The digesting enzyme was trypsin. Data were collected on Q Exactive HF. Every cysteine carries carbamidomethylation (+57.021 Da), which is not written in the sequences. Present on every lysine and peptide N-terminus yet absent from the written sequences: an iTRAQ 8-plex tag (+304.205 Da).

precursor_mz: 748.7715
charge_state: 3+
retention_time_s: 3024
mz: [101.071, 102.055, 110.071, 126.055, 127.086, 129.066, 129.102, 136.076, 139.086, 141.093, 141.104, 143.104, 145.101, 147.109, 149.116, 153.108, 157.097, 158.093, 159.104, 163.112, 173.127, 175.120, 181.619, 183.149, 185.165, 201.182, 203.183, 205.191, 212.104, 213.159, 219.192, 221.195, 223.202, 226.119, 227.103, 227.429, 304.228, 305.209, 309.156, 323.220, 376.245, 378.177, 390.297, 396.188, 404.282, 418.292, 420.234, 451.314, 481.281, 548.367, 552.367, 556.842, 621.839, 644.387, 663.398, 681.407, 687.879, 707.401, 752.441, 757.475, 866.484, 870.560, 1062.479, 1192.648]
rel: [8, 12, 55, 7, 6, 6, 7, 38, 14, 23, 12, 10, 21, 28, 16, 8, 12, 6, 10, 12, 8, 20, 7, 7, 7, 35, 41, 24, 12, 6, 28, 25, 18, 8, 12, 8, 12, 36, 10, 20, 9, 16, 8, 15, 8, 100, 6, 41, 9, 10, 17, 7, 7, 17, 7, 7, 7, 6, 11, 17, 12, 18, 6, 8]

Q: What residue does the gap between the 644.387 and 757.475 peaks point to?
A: Difference 113.088, in line with leucine or isoleucine (L/I) (residue mass 113.084).

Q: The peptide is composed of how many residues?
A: Peptide length = 15 residues.

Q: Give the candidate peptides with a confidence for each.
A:
1. IPELLPPNSINAETK [99%]

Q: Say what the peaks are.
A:
418.29 → b1
451.31 → y1
305.21 → whole tag
870.56 → b5
552.37 → y2
644.39 → b3
757.48 → b4
396.19 → internal-PPNS
102.06 → immonium E
866.48 → y5
752.44 → y4
309.16 → internal-PPN
481.28 → y6-H2O 2+
390.30 → a1
663.40 → y3-H2O
681.41 → y3
687.88 → y10 2+

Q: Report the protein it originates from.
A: Serpin domain-containing protein (A0A8C2SCC1), residues 104 to 118 (not unique: other genes encoding it, 1).

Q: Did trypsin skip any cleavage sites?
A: The peptide contains none.

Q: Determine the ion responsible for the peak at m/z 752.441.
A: m/z 752.441 is assigned as y4, that is, the last 4 residues (AETK), charge 1+.